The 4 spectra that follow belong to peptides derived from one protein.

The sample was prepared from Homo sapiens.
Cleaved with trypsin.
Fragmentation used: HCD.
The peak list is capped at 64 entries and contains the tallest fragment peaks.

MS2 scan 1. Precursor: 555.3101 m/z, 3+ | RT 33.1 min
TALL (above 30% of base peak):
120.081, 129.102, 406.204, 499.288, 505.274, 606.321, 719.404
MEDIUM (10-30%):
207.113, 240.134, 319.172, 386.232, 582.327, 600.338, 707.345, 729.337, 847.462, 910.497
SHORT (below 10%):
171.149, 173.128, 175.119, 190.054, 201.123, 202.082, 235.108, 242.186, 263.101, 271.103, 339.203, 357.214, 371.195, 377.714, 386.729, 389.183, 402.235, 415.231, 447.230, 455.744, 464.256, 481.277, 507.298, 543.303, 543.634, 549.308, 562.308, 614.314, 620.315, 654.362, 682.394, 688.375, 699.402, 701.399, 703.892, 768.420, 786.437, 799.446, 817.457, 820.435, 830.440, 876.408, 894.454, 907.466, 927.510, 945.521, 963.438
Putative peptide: EKVKNFAQLTVSGSR
Estimated confidence: 0.99
Peak assignments: 175.119 is y1; 319.172 is y3; 406.204 is y4; 505.274 is y5; 606.321 is y6; 719.404 is y7; 847.462 is y8; 654.362 is y12 2+; 703.892 is y13 2+; 357.214 is b3; 817.457 is b7; 945.521 is b8; 701.399 is y7-H2O; 830.440 is y8-NH3; 415.231 is y8-H2O 2+; 240.134 is b2-H2O; 339.203 is b3-H2O; 582.327 is b5-NH3; 799.446 is b7-H2O; 927.510 is b8-H2O; 464.256 is b8-H2O 2+; 549.308 is precursor-H2O 3+; 173.128 is int TV-CO; 201.123 is int TV; 120.081 is imm. F

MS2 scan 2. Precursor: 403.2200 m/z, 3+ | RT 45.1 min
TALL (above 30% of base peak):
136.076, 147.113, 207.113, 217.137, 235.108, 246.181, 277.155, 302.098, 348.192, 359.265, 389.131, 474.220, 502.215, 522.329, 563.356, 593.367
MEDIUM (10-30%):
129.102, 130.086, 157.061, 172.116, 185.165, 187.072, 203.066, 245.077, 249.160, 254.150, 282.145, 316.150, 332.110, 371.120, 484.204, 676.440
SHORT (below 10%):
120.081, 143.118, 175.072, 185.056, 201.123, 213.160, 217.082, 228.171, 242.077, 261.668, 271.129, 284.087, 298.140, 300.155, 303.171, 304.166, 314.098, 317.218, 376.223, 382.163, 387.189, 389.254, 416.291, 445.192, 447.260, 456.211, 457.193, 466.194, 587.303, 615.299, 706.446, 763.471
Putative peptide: ISDEGIAYLVK
Estimated confidence: 0.90
Peak assignments: 147.113 is y1; 246.181 is y2; 359.265 is y3; 522.329 is y4; 261.668 is y4 2+; 593.367 is y5; 706.446 is y6; 763.471 is y7; 201.123 is b2; 316.150 is b3; 445.192 is b4; 502.215 is b5; 615.299 is b6; 129.102 is y1-H2O; 130.086 is y1-NH3; 228.171 is y2-H2O; 298.140 is b3-H2O; 484.204 is b5-H2O; 474.220 is a5; 587.303 is a6; 175.072 is int SD-CO; 185.056 is int SD-H2O; 185.165 is int LV-CO; 187.072 is int EG; 203.066 is int SD; 207.113 is int AY-CO; 213.160 is int LV; 217.082 is int DE-CO; 235.108 is int AY; 245.077 is int DE; 249.160 is int YL-CO; 277.155 is int YL; 282.145 is int EGI-H2O; 284.087 is int DEG-H2O; 300.155 is int EGI; 302.098 is int DEG; 314.098 is int SDE-H2O; 332.110 is int SDE; 348.192 is int IAY; 376.223 is int YLV; 389.131 is int SDEG; 447.260 is int AYLV; 136.076 is imm. Y

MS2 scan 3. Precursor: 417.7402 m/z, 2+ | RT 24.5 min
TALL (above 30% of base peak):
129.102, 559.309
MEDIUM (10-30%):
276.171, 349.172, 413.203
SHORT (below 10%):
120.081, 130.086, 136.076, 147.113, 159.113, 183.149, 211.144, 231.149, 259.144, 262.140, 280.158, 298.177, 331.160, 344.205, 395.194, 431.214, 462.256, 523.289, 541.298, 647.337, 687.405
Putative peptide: FKPLSDK
Estimated confidence: 0.99
Peak assignments: 147.113 is y1; 262.140 is y2; 349.172 is y3; 462.256 is y4; 559.309 is y5; 280.158 is y5 2+; 687.405 is y6; 344.205 is y6 2+; 276.171 is b2; 129.102 is y1-H2O; 130.086 is y1-NH3; 331.160 is y3-H2O; 541.298 is y5-H2O; 259.144 is b2-NH3; 183.149 is int PL-CO; 211.144 is int PL; 298.177 is int PLS; 413.203 is int PLSD; 120.081 is imm. F

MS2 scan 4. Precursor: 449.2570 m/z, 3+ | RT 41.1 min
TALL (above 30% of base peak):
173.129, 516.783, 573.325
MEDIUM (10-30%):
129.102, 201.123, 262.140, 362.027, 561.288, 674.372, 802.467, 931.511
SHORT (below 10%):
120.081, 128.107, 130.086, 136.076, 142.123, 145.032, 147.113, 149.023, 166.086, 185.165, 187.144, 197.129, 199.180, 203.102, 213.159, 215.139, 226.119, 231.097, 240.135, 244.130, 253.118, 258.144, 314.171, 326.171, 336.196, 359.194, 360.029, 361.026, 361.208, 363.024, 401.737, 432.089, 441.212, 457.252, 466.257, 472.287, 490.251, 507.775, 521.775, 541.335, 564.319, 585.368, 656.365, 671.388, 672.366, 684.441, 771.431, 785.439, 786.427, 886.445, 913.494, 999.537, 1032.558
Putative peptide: SIITEKLAEVDK
Estimated confidence: 0.99
Peak assignments: 147.113 is y1; 262.140 is y2; 361.208 is y3; 490.251 is y4; 561.288 is y5; 674.372 is y6; 802.467 is y7; 401.737 is y7 2+; 931.511 is y8; 466.257 is y8 2+; 1032.558 is y9; 516.783 is y9 2+; 573.325 is y10 2+; 201.123 is b2; 129.102 is y1-H2O; 130.086 is y1-NH3; 244.130 is y2-H2O; 656.365 is y6-H2O; 785.439 is y7-NH3; 913.494 is y8-H2O; 457.252 is y8-H2O 2+; 507.775 is y9-H2O 2+; 564.319 is y10-H2O 2+; 173.129 is a2; 187.144 is int IT-CO; 197.129 is int IT-H2O; 203.102 is int TE-CO; 215.139 is int IT; 231.097 is int TE; 240.135 is int EK-H2O; 258.144 is int EK; 314.171 is int LAE; 359.194 is int TEK

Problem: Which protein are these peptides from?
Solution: Replication factor C subunit 4 (RFC4, P35249).

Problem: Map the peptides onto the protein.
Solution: EKVKNFAQLTVSGSR (121-135), FKPLSDK (199-205), ISDEGIAYLVK (222-232), SIITEKLAEVDK (325-336).

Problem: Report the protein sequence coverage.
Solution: Coverage 12% (45/363 residues).